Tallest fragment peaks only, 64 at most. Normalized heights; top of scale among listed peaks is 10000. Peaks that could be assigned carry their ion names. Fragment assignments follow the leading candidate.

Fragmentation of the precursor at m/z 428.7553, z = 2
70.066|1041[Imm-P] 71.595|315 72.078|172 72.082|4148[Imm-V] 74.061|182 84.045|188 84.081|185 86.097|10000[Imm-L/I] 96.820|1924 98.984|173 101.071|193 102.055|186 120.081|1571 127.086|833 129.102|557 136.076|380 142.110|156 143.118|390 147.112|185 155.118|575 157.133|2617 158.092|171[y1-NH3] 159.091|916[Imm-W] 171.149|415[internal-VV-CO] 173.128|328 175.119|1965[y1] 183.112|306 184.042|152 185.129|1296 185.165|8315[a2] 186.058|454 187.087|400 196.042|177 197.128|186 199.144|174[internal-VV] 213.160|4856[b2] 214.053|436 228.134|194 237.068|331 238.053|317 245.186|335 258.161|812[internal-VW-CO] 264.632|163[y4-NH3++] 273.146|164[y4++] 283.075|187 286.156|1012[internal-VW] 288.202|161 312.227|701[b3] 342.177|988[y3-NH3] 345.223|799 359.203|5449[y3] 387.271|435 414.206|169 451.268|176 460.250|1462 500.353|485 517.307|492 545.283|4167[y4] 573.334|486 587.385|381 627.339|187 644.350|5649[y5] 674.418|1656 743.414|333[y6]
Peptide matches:
1. LVVWPSR (98%)
Modifications: none
Elemental formula: C41H65N11O9
Calculated mass: 855.4967 Da
Mass error: -0.7 ppm
Intensity explained: 69%
Bond coverage: 5 of 6
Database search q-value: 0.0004
Order not fixed by the main ion series: P5-S6

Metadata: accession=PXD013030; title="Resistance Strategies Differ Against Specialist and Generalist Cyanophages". Experimental condition: organism: Synechococcus; treatment: cyanophage infection. Enzymatic digestion was performed using trypsin. Run on Q Exactive, fragmented with HCD.